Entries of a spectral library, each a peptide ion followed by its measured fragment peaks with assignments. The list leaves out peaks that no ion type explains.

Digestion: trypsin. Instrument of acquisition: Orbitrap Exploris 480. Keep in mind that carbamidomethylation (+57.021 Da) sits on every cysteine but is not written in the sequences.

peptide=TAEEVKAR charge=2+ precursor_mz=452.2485
102.055 , 3117 = imm E / 145.097 , 9999 = a2+ / 155.081 , 2455 = b2-H2O+ / 173.092 , 8153 = b2+ / 175.119 , 2971 = y1+ / 201.087 , 2590 = int AE
231.097 , 1448 = int EE-CO / 246.156 , 2536 = y2+ / 259.093 , 1423 = int EE / 357.200 , 3149 = y6-H2O++ / 366.208 , 1509 = y6++ / 374.253 , 2322 = y3+
401.726 , 3103 = y7++ / 473.321 , 3674 = y4+ / 602.363 , 5297 = y5+ / 731.406 , 9442 = y6+ / 802.444 , 2114 = y7+
Match probability: 99%

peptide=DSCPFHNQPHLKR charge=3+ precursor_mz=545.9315
110.071 , 6157 = imm H / 133.043 , 9999 = imm C(cam) / 175.071 , 3171 = a2+ / 175.118 , 4843 = y1+ / 185.056 , 1177 = b2-H2O+ / 203.066 , 1422 = b2+
325.708 , 1164 = y5++ / 345.086 , 3825 = b3-H2O+ / 382.188 , 1389 = int PFH / 416.298 , 1579 = y3+ / 425.234 , 1699 = y10+++ / 506.778 , 1567 = y8-NH3++
515.287 , 6825 = y8++ / 588.826 , 2629 = y9++ / 628.840 , 969 = y10-NH3++ / 637.349 , 8124 = y10++ / 650.409 , 6035 = y5+ / 717.369 , 1023 = y11++
778.471 , 1771 = y6+ / 892.505 , 5063 = y7+ / 1029.567 , 1356 = y8+
Match probability: 99%